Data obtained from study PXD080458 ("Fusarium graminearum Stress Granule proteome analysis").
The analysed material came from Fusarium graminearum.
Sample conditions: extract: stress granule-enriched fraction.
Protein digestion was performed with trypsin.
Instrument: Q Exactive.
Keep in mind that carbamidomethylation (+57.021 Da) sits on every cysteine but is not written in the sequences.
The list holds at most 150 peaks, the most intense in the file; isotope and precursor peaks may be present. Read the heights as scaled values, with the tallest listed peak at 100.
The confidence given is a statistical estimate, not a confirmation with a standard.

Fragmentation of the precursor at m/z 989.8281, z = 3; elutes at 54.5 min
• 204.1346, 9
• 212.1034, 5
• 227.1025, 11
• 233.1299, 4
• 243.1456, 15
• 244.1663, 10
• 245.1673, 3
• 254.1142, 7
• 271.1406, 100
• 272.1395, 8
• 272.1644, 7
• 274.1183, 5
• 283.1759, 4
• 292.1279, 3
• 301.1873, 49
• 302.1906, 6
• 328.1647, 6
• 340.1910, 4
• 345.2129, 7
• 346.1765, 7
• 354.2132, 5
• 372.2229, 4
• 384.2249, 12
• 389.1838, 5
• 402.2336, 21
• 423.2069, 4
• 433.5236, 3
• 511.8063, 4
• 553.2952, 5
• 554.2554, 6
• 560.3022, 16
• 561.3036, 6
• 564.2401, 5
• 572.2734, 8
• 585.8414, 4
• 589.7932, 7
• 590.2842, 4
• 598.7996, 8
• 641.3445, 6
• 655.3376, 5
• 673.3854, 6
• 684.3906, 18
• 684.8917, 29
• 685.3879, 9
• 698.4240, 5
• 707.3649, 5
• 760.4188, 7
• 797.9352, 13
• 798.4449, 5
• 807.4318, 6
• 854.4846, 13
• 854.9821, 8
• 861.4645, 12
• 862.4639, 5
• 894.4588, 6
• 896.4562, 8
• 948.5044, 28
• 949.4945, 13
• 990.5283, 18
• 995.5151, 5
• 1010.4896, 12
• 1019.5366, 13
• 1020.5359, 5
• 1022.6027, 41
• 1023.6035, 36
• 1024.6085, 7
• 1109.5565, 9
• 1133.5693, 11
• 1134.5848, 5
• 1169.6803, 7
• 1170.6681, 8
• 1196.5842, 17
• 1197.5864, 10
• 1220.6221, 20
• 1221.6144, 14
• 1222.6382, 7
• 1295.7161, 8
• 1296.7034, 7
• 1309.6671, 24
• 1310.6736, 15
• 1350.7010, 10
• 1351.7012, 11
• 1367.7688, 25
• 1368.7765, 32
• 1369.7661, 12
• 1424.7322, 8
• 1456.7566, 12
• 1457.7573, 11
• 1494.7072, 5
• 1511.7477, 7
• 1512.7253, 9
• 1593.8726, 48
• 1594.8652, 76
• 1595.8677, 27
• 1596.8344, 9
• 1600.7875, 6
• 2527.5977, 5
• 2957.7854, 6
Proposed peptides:
  SLALEGVHSTSNLFSGFSNASTSLGTTPGK (0.99)
Formula: C128H203N35O46
Calculated mass: 2966.4621 Da
Backbone bonds with an ion: 19 of 29
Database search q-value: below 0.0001
Taxon: Gibberella zeae
Peak identities: 204.1346 y2, 244.1663 a3, 245.1673 a3 M+1, 272.1395 y6-NH3++, 272.1644 b3, 274.1183 internal FSG-H2O, 283.1759 y3-H2O, 292.1279 internal FSG, 301.1873 y3, 302.1906 y3 M+1, 384.2249 y4-H2O, 402.2336 y4, 553.2952 b6-H2O, 560.3022 y6, 561.3036 y6 M+1, 589.7932 b12-H2O++, 590.2842 b12-NH3++, 598.7996 b12++, 655.3376 b13++, 673.3854 y7, 760.4188 y8, 807.4318 b8, 861.4645 y9, 862.4639 y9 M+1, 894.4588 b9, 948.5044 y10, 995.5151 b10, 1010.4896 b20++, 1019.5366 y11, 1020.5359 y11 M+1, 1133.5693 y12, 1196.5842 b12, 1197.5864 b12 M+1, 1220.6221 y13, 1309.6671 b13, 1310.6736 b13 M+1, 1456.7566 b14, 1457.7573 b14 M+1, 1494.7072 y16-NH3, 1511.7477 y16, 1600.7875 b16
Probably mixed in: NGVIPEPTFPGAVNVIQPK (2+), giving 271.1406 b3, 372.2229 y3, 1022.6027 y10, 1109.5565 b11, 1367.7688 y13